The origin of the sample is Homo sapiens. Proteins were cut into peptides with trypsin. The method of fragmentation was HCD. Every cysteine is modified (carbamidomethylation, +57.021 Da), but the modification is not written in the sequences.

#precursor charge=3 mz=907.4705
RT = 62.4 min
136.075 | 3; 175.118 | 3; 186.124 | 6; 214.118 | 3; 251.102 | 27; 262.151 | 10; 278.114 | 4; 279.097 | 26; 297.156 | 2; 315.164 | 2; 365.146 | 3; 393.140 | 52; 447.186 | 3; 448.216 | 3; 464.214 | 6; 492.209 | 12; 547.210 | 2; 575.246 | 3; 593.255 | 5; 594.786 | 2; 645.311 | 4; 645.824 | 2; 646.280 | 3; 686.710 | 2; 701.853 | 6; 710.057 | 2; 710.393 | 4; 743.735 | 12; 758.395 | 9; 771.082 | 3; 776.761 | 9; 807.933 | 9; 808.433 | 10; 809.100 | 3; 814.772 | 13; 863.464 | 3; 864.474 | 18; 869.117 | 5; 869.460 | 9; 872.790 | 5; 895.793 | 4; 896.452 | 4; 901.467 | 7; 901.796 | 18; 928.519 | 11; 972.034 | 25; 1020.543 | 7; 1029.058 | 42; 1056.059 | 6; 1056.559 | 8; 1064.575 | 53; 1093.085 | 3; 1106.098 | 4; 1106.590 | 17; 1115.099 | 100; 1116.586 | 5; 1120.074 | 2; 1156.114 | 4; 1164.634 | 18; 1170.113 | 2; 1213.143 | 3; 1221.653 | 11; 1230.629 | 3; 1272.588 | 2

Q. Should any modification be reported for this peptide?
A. No, there is none to report.

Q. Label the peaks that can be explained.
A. 136.075 is Y immonium; 175.118 is y1; 186.124 is NV-28 internal; 214.118 is NV internal; 251.102 is a2; 262.151 is y2; 278.114 is YN internal; 279.097 is b2; 297.156 is NVT-18 internal; 315.164 is NVT internal; 365.146 is a3; 393.140 is b3; 448.216 is y4; 464.214 is a4; 492.209 is b4; 575.246 is b5-18; 593.255 is b5; 594.786 is y11^2; 645.311 is y12^2; 646.280 is b6-18; 701.853 is y13^2; 758.395 is y14^2; 776.761 is y22^3; 807.933 is y15^2; 808.433 is y15^2 13C; 814.772 is y23^3; 864.474 is y16^2; 901.467 is precursor-18^3; 901.796 is precursor-17^3; 928.519 is y17^2; 972.034 is y18^2; 1020.543 is y19-17^2; 1029.058 is y19^2; 1056.059 is y20-17^2; 1056.559 is y20-17^2 13C; 1064.575 is y20^2; 1106.098 is y21-18^2; 1106.590 is y21-17^2; 1115.099 is y21^2; 1156.114 is y22-17^2; 1164.634 is y22^2; 1213.143 is y23-17^2; 1221.653 is y23^2; 1272.588 is y12-17

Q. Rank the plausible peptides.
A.
1. DYNVTANSKLVIITAGARQQEGESR (prob. 99%)